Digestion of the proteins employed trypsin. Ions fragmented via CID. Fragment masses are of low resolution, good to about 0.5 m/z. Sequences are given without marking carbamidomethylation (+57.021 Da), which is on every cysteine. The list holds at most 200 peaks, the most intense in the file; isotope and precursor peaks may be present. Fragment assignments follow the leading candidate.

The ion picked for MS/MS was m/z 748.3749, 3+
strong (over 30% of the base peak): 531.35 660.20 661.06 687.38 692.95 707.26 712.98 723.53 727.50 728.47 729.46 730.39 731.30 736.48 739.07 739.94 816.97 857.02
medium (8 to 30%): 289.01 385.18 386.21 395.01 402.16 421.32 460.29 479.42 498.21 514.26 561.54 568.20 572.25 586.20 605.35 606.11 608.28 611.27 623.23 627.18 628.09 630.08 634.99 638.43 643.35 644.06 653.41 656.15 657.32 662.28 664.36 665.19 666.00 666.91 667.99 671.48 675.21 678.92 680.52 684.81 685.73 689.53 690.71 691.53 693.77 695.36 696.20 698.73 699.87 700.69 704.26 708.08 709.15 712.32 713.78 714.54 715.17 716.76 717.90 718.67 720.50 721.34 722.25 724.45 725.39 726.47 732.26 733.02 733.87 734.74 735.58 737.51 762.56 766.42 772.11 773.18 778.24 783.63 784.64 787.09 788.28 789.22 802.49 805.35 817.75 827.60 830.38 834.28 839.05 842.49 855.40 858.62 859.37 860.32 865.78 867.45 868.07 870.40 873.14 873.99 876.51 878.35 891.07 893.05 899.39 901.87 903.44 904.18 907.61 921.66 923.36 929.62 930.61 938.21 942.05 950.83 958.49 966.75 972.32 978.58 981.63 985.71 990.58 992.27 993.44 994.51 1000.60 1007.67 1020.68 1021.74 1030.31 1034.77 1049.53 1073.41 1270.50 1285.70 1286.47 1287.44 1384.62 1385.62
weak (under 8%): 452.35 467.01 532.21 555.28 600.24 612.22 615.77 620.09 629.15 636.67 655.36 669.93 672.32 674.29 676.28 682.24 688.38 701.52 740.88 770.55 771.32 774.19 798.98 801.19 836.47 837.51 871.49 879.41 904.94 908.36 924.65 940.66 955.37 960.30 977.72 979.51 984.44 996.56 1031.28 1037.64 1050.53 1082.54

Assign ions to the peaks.
b12++ = 692.95; y11++ = 687.38; b13++ = 728.47; y4 = 531.35; b15++ = 857.02; y5 = 660.20; y13++ = 816.97; y7 = 859.37; b6 = 611.27; y6 = 788.28; b5 = 498.21; b8 = 870.40; y7 13C = 860.32; b11 = 1285.70; y8 = 958.49; y9 = 1073.41; b12 = 1384.62; y16++ = 994.51; y3 = 402.16; y2 = 289.01; y4 13C = 532.21; b6 13C = 612.22; y6-NH3 = 771.32; b8 13C = 871.49; b9 = 984.44

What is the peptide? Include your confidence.
LAAEILMQNWDVAQEELNR (0.99)